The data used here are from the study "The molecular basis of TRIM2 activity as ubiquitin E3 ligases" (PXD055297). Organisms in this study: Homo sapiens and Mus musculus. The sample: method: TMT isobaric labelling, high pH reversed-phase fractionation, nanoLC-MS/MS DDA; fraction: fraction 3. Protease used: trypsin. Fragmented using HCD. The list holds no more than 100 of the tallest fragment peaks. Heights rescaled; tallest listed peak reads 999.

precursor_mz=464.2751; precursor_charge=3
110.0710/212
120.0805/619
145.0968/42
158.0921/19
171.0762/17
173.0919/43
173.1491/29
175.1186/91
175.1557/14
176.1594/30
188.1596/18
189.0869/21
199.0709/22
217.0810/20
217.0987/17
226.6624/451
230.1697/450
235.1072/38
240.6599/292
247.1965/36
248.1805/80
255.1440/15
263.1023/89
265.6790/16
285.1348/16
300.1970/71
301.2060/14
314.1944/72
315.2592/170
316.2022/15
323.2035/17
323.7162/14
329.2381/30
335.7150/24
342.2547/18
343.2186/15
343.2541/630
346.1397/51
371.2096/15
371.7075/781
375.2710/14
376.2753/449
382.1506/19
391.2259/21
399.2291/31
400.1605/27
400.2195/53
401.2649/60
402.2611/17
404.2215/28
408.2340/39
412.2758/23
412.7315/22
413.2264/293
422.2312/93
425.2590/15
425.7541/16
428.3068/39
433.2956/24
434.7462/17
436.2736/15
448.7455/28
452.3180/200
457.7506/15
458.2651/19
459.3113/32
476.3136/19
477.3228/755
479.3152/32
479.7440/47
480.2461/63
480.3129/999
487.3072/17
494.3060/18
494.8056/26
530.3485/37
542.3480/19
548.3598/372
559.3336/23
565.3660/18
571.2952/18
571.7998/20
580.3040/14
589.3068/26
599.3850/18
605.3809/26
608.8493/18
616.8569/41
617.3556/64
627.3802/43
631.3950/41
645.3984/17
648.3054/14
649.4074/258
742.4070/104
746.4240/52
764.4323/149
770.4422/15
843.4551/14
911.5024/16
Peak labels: 480.3129 b2 | 371.7075 b4++ | 477.3228 y2 | 343.2541 b1 | 120.0805 immonium F | 230.1697 cleaved tag | 376.2753 y1 | 548.3598 y3 | 413.2264 b5-H2O++ | 240.6599 b2++ | 649.4074 y4 | 110.0710 immonium H | 452.3180 a2 | 315.2592 a1 | 764.4323 y5 | 742.4070 b4 | 422.2312 b5++ | 263.1023 internal FD | 314.1944 b3++ | 746.4240 y5-H2O | 627.3802 b3 | 173.0919 internal TA | 145.0968 internal TA-CO | 631.3950 y4-H2O | 235.1072 internal FD-CO | 530.3485 y3-H2O | 459.3113 y2-H2O | 448.7455 b6-H2O++ | 400.1605 internal HFD | 199.0709 internal DT-H2O | 189.0869 internal DT-CO | 217.0810 internal DT | 599.3850 a3 | 911.5024 y6 | 265.6790 y3-H2O++ | 285.1348 internal HF | 316.2022 y4-H2O++ | 457.7506 b6++ | 843.4551 b5
Candidate sequences:
* (tmt)-LHFDTATK(tmt), probability 99%
PTMs: a TMT 6/10/11-plex tag on the N-terminus and a TMT 6/10/11-plex tag on K8
Mass error: +0.9 ppm
Cleavages seen: 7 of 7
Order not shown by the fragments: none